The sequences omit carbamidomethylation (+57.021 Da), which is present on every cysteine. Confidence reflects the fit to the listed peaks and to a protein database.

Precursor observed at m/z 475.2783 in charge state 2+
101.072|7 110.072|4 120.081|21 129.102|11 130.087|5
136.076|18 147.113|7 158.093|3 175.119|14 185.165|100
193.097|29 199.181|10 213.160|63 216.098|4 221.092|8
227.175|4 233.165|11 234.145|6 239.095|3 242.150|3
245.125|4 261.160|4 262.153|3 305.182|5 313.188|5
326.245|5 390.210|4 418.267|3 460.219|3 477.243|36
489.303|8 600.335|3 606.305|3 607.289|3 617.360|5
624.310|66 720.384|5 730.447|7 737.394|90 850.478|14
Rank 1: VLLFSQSR (99%)
PTMs: none
Molecular formula: C43H72N12O12
Matched intensity: 78%
Bonds covered: 7 of 7
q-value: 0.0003
Protein match: DNA excision repair protein ERCC-6 (ERCC6, Q03468)
Residues: 858-865
Taxon: Homo sapiens
Precursor neutral mass: 948.542 Da
Marked peaks: 101.072 Q immonium; 120.081 F immonium; 158.093 y_1-NH3; 175.119 y_1; 185.165 a_2; 199.181 internal LL-CO; 213.160 b_2; 216.098 internal SQ; 227.175 internal LL; 233.165 internal LF-CO; 245.125 y_2-NH3; 261.160 internal LF; 262.153 y_2; 326.245 b_3; 390.210 y_3; 460.219 y_4-NH3; 477.243 y_4; 606.305 y_5-H2O; 607.289 y_5-NH3; 624.310 y_5; 737.394 y_6; 850.478 y_7

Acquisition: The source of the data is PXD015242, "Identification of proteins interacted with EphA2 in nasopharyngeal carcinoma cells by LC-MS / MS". Sample from Homo sapiens. Sample conditions: strain: 5-8F nasopharyngeal carcinoma cell line; material: cell lysate; health: nasopharyngeal carcinoma; extract: anti-EphA2 co-immunoprecipitate, SDS-PAGE in-gel tryptic digest. The digest was prepared with trypsin. MS/MS on Q Exactive, fragmentation by HCD.